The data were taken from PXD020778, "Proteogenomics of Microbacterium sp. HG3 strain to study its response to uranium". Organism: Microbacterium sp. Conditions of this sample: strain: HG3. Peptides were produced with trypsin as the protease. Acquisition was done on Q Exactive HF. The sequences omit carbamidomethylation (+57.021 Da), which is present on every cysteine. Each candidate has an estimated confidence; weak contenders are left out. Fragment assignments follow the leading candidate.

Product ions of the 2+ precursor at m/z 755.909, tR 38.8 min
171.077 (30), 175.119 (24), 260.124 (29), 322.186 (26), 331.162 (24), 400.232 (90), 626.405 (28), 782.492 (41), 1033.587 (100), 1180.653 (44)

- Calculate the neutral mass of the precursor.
  Neutral mass: 1509.803 Da; formula: (m/z − 1.00728) × 2.

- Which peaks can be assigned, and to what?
  175.119 = y_1, 400.232 = y_3, 626.405 = y_5, 782.492 = y_7, 1033.587 = y_10, 1180.653 = y_11, 260.124 = b_3, 331.162 = b_4, 171.077 = b_2-H2O

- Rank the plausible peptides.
  - STAAFGGHGVILPQR 0.99

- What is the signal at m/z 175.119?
  The peak at m/z 175.119 comes from y_1, that is, the last residue (R), charge 1+.

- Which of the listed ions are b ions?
  b3 and b4.

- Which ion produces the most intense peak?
  The peak at m/z 1033.587 is y_10: the last 10 residues (GGHGVILPQR), charge 1+.

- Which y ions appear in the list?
  y1, y3, y5, y7, y10 and y11.